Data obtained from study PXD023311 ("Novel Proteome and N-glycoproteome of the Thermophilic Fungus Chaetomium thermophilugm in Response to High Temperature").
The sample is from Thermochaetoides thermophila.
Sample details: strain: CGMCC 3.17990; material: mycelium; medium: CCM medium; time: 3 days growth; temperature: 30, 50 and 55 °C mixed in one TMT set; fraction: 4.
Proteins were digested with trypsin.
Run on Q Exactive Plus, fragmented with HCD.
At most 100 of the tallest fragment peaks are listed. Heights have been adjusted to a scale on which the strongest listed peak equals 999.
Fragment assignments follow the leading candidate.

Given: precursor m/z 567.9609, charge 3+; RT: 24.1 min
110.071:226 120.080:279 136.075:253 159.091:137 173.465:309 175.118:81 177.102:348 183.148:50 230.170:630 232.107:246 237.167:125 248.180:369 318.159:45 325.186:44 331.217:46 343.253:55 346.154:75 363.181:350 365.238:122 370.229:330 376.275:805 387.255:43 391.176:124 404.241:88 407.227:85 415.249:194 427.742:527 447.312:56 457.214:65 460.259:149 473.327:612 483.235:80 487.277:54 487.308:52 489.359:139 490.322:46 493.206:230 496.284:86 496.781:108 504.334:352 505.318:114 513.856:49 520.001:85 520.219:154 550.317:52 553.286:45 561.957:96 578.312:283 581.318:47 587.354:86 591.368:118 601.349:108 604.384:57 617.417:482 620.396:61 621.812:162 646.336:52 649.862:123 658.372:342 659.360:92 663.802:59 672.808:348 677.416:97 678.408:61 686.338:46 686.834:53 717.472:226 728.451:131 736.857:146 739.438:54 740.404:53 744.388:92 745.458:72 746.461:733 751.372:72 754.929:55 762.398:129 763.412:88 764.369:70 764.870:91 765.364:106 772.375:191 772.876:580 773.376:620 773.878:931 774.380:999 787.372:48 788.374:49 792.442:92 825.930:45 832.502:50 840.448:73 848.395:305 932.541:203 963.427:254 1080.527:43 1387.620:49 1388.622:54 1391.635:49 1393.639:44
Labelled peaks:
ion	m/z
y1	376.275
cleaved tag	230.170
y5++	427.742
b5	848.395
y4	717.472
y8++	621.812
b2	460.259
imm W	159.091
y2	505.318
parent-H2O+++	561.957
y3-NH3	587.354
y3	604.384
y9++ isotope	686.834
b3	646.336
y2-H2O	487.308
y9++	686.338
b1	331.217
Assignment: (tmt)-TEWSDDLVEK(tmt) with a sodium ion in place of a proton (+21.982 Da); the site is not settled
Est. probability: 90%
Organism: Chaetomium thermophilum
Measured neutral mass: 1700.861 Da